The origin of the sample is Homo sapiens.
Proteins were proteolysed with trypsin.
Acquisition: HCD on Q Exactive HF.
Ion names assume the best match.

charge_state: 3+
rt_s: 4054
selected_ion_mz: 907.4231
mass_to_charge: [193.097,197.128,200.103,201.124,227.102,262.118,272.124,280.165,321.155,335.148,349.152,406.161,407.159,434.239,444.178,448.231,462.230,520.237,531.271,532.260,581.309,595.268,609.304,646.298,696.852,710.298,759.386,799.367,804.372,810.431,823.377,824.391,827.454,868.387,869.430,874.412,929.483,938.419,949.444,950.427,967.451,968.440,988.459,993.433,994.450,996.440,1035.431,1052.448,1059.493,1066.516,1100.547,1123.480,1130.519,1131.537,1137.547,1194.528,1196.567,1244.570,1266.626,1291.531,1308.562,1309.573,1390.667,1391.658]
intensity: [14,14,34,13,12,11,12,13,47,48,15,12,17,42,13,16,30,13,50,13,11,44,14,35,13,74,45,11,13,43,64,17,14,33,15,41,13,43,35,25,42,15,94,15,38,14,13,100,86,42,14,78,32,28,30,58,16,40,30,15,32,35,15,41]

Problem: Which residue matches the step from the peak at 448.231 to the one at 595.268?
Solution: The gap comes to 147.037. The residue that fits is methionine (M) with oxidation, residue mass 147.035.

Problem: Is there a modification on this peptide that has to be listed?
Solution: Yep: oxidation on M22 and carbamidomethylation on C24.

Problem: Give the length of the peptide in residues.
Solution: Length: 25 residues.

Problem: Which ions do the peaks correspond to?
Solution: {"internal AQ": 200.103, "internal FN": 262.118, "a4": 321.155, "y2": 335.148, "b4": 349.152, "a5": 434.239, "y3": 448.231, "b5": 462.230, "y4-CH4SO": 531.271, "a6": 581.309, "y4": 595.268, "b6": 609.304, "y5-CH4SO": 646.298, "y5": 710.298, "y6": 823.377, "b9": 868.387, "y7-CH4SO": 874.412, "y7": 938.419, "b10-H2O": 949.444, "b10": 967.451, "y8-NH3": 1035.431, "y8": 1052.448, "y9-CH4SO": 1059.493, "b11": 1066.516, "y9": 1123.480, "y10-CH4SO": 1130.519, "b12": 1137.547, "y10": 1194.528, "y11-CH4SO": 1244.570, "y11-NH3": 1291.531, "y11": 1308.562, "y11 13C": 1309.573}

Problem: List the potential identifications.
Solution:
1. GAGYLFGSDVVAQFNAANDIDM(+15.99)IC(+57.02)R: 99%

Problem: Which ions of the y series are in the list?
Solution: y2, y3, y4, y5, y6, y7, y8, y9, y10 and y11.

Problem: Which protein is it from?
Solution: Serine/threonine-protein phosphatase 4 catalytic subunit (PPP4C, P60510), residues 212 to 236.

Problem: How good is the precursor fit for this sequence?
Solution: Theoretical m/z = 907.4196, thus error = +3.8 ppm.

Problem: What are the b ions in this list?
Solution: b4, b5, b6, b9, b10, b11 and b12.